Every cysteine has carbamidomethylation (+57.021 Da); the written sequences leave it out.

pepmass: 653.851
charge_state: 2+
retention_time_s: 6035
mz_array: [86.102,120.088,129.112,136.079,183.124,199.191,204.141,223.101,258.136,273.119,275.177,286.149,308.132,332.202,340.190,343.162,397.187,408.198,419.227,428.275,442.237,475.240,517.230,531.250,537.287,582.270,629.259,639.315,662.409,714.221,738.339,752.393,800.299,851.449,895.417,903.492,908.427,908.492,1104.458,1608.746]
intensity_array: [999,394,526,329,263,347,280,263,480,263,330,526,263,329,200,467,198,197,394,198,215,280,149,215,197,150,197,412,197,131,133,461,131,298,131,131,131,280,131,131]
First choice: GDILGVIGYSGAGK
ID confidence: confident, 99%
Other candidates: none
Molecular formula: C58H95N15O19; Calculated mass: 1305.6929 Da; Explained intensity: 44%; Bond coverage: 10 of 13; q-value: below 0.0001; From protein: Methionine import ATP-binding protein MetN (metN, O26096); Position in protein: 29-42
Peak annotations: {"286.149": "b3", "258.136": "a3", "752.393": "y8", "639.315": "y7", "419.227": "y5", "275.177": "y3", "136.079": "immonium Y", "332.202": "y4", "851.449": "y9", "204.141": "y2", "908.492": "y10", "273.119": "internal-SGAG", "308.132": "internal-GYS", "537.287": "b6-H2O", "582.270": "y6"}

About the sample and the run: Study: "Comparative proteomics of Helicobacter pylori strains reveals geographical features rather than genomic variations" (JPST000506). Sample details: organism: Helicobacter pylori. Digestion: trypsin.